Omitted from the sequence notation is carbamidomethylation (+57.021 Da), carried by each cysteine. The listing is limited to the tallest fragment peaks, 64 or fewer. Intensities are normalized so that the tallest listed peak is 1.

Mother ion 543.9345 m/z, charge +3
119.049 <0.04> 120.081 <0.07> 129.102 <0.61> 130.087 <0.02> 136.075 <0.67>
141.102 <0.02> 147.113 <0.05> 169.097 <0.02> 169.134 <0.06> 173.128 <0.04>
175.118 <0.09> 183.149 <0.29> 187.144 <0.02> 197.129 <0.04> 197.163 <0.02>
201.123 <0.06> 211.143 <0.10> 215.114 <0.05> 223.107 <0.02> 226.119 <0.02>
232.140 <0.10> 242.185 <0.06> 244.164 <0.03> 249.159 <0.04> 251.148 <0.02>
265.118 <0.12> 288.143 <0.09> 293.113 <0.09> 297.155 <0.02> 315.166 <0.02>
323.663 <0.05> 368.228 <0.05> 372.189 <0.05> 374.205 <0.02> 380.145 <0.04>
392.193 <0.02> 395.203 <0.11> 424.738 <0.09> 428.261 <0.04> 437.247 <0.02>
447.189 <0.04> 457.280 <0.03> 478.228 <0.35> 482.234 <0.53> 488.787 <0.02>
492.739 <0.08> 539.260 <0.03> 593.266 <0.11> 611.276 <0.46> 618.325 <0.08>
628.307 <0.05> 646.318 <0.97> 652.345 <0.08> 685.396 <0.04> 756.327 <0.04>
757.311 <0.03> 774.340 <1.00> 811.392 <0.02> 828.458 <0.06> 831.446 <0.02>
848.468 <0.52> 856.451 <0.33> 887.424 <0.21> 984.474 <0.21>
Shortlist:
  KADYPAPIYESYGR: high
Formula: C75H108N18O23 | Theoretical neutral mass: 1628.7835 Da | Mass error: -1.1 ppm | Explained intensity: 75% | Cleavages seen: 11 of 13 | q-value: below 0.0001 | Species: Nasonia vitripennis | Precursor neutral mass: 1628.782 Da
Fragment assignments:
- 136.075: immonium Y
- 141.102: int. PA-CO
- 169.097: int. PA
- 175.118: y1
- 183.149: int. PI-CO
- 211.143: int. PI
- 215.114: y2-NH3
- 232.140: y2
- 265.118: int. YE-CO
- 288.143: b5 2+
- 293.113: int. YE
- 297.155: b3-H2O
- 315.166: b3
- 323.663: b6 2+
- 372.189: b7 2+
- 374.205: int. PIY
- 380.145: int. YES
- 395.203: y3
- 447.189: int. ADYP
- 478.228: b4
- 482.234: y4
- 492.739: y8 2+
- 593.266: y5-H2O
- 611.276: y5
- 618.325: a6
- 628.307: b6-H2O
- 646.318: b6
- 756.327: y6-H2O
- 757.311: y6-NH3
- 774.340: y6
- 828.458: a8
- 856.451: b8
- 887.424: y7
- 984.474: y8

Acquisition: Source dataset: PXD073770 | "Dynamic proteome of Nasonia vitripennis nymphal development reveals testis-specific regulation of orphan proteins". The sample was obtained from Nasonia vitripennis. Digestion: trypsin. Spectrometer: Q Exactive HF.